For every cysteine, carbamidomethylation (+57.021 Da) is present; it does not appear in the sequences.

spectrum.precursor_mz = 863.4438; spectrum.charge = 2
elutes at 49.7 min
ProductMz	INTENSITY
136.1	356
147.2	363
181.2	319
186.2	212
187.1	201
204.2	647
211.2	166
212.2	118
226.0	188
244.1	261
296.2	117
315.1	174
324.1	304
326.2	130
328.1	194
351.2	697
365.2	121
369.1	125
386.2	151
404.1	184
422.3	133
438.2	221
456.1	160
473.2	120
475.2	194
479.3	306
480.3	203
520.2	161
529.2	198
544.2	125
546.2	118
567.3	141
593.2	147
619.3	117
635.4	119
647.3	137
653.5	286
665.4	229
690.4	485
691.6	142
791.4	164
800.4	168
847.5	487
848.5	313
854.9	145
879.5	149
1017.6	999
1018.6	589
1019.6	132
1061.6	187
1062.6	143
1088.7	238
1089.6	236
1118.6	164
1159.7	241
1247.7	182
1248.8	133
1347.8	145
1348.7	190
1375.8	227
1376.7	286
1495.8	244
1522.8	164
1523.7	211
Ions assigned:
* 136.1 = imm(Y)
* 147.2 = y1
* 186.2 = y2-H2O
* 204.2 = y2
* 211.2 = b2-NH3
* 351.2 = y3
* 422.3 = y4
* 479.3 = y5
* 520.2 = b4
* 647.3 = y7-H2O
* 665.4 = y7
* 847.5 = b7
* 848.5 = b7 iso1
* 879.5 = y9
* 1061.6 = b9
* 1062.6 = b9 iso1
* 1118.6 = b10
* 1247.7 = b11
* 1248.8 = b11 iso1
* 1375.8 = b13
* 1522.8 = b14
Potential peptides:
1) ARYEIVDTLGEGAFGK (very strong)
Modified residues: none
Calculated monoisotopic mass: 1724.8733 Da
Error: -0.2 ppm
Share of listed intensity explained: 37%
Backbone bonds with an ion: 9 of 15
Neutral mass: 1724.873 Da
Residues the ladder does not order: A1-E4, I5-D7, T8-L9

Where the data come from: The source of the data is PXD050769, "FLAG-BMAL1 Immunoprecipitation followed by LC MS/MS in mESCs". organism=Mus musculus. Recorded for this sample: strain: embryonic stem cells; material: nuclear extract; genotype: FLAG-BMAL1 expressing; treatment: anti-FLAG immunoprecipitation; extract: anti-FLAG pull-down, on-bead tryptic digest. The protein sample was treated with trypsin for digestion. Acquired on LTQ Orbitrap with HCD. Fragment tolerance: 0.5 m/z.